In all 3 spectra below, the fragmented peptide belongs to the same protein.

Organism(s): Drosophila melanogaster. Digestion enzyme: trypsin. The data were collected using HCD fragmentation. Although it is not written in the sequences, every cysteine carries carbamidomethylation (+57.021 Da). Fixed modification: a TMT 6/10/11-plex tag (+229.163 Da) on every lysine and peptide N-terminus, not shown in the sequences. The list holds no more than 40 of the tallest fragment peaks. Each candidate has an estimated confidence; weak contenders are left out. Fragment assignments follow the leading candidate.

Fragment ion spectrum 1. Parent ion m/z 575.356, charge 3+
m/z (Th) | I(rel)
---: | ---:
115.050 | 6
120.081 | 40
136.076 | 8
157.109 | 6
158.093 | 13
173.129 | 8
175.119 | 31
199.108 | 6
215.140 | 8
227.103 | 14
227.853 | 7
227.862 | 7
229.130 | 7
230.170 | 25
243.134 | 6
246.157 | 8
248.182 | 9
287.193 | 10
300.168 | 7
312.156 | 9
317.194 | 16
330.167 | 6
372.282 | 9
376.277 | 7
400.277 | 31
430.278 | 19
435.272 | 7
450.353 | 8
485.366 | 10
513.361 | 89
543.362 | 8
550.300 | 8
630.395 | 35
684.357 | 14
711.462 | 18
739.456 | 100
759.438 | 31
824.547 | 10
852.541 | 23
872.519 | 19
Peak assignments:
| m/z | ion |
|---|---|
| 739.456 | b5 |
| 513.361 | b3 |
| 630.395 | y6 |
| 759.438 | y7 |
| 175.119 | y1 |
| 400.277 | b2 |
| 230.170 | cleaved tag |
| 852.541 | b6 |
| 430.278 | y4 |
| 872.519 | y8 |
| 711.462 | a5 |
| 317.194 | y3 |
| 227.103 | internal-PE |
| 158.093 | y1-NH3 |
| 824.547 | a6 |
| 485.366 | a3 |
| 287.193 | b1 |
| 372.282 | a2 |
| 312.156 | internal-LES-H2O |
| 215.140 | internal-EI-CO |
| 543.362 | y5 |
| 246.157 | y2 |
| 300.168 | y3-NH3 |
| 229.130 | y2-NH3 |
| 330.167 | internal-LES |
| 243.134 | internal-EI |
| 157.109 | y1-H2O |
| 199.108 | internal-PE-CO |
Top candidate: GLLPEILESLLAAR [confident, 99%]

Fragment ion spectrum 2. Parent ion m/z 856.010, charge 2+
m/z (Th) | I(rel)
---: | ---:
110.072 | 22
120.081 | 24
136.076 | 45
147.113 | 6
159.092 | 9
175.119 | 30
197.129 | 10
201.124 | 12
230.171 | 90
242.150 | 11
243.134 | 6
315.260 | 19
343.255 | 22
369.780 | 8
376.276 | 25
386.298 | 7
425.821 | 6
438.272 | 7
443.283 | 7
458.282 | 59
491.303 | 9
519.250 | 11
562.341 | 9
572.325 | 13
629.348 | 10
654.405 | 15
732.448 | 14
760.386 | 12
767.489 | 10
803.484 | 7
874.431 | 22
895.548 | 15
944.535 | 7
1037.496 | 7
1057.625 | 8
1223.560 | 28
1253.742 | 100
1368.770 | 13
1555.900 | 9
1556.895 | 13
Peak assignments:
| m/z | ion |
|---|---|
| 1253.742 | y11 |
| 230.171 | cleaved tag |
| 458.282 | b2 |
| 175.119 | y1 |
| 343.255 | b1 |
| 315.260 | a1 |
| 895.548 | b6 |
| 654.405 | b4 |
| 1368.770 | y12 |
| 767.489 | b5 |
| 1057.625 | y9 |
| 944.535 | y8 |
| 438.272 | internal-PVIQ |
Top candidate: IDPVIQIANMVIR [confident, 99%]

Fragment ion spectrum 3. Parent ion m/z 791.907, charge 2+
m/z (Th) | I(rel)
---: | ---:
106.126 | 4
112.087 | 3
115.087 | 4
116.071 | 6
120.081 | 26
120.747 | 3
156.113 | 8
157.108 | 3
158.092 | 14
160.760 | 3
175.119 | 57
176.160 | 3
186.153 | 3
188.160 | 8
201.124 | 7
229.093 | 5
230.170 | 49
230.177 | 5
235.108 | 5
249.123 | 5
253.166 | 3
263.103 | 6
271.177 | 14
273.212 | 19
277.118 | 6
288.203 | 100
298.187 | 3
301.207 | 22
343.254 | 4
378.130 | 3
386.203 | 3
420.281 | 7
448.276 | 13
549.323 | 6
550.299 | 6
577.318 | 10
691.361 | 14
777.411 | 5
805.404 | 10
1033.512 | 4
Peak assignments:
| m/z | ion |
|---|---|
| 288.203 | y2 |
| 175.119 | y1 |
| 230.170 | cleaved tag |
| 120.081 | imm. F |
| 301.207 | b1 |
| 273.212 | a1 |
| 271.177 | y2-NH3 |
| 158.092 | y1-NH3 |
| 691.361 | b4 |
| 448.276 | b2 |
| 577.318 | b3 |
| 805.404 | b5 |
| 420.281 | a2 |
| 549.323 | a3 |
| 550.299 | y4 |
| 263.103 | internal-DF |
| 277.118 | internal-FE |
| 235.108 | internal-DF-CO |
| 777.411 | a5 |
| 249.123 | internal-FE-CO |
| 229.093 | internal-NN |
| 1033.512 | b7 |
| 112.087 | imm. R-NH3 |
| 378.130 | internal-DFD |
| 386.203 | y3-NH3 |
| 157.108 | y1-H2O |
Top candidate: AFENNIDFDIR [confident, 99%]

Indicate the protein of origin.
DNA polymerase delta catalytic subunit (PolD1, P54358).

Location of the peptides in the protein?
AFENNIDFDIR (223-233), IDPVIQIANMVIR (315-327), GLLPEILESLLAAR (643-656).

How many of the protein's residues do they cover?
38 of 1092 residues, which is 3%.